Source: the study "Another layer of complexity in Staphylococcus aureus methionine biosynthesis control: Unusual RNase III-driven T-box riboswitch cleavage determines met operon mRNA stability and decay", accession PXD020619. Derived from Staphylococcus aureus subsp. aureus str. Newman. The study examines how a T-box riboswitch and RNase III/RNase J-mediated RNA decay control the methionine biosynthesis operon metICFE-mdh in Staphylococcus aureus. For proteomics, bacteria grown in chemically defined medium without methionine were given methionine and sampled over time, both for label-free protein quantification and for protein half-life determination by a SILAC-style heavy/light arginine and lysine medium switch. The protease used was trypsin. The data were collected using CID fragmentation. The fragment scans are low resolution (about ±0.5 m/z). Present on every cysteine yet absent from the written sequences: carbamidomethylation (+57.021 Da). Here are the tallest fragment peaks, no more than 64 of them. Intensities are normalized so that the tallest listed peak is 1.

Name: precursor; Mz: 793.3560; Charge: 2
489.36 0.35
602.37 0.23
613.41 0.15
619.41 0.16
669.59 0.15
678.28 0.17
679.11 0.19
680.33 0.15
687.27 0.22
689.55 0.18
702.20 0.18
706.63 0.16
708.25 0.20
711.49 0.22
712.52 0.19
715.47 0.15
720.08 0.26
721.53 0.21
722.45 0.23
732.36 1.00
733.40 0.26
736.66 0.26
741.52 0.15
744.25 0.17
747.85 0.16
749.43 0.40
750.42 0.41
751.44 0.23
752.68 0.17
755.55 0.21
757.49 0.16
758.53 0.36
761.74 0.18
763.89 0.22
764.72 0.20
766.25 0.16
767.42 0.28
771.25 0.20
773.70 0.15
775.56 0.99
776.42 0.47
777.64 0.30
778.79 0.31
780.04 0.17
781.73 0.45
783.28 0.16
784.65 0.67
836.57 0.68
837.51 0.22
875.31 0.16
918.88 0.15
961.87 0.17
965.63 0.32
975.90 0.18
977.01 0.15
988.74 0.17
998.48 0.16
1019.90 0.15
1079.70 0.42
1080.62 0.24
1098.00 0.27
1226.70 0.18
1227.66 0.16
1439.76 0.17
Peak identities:
  489.36 y4
  602.37 y5
  749.43 y6
  750.42 b6
  751.44 b6 M+1
  784.65 precursor-H2O(2+)
  836.57 y7
  965.63 y8
  1079.70 y9
  1080.62 y9 M+1
  1226.70 y10
  1227.66 y10 M+1
  1439.76 b12
Suggested sequence: TEEFNESM(+15.99)INDIK, probability 99%
Chemical formula: C66H104N16O27S; Theoretical neutral mass: 1584.6978 Da; Mass error: -0.2 ppm; Bond coverage: 8 of 12; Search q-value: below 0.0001; Species: Staphylococcus aureus; Neutral mass: 1584.697 Da; Residues whose order the peaks leave open: T1-E3, N10-I12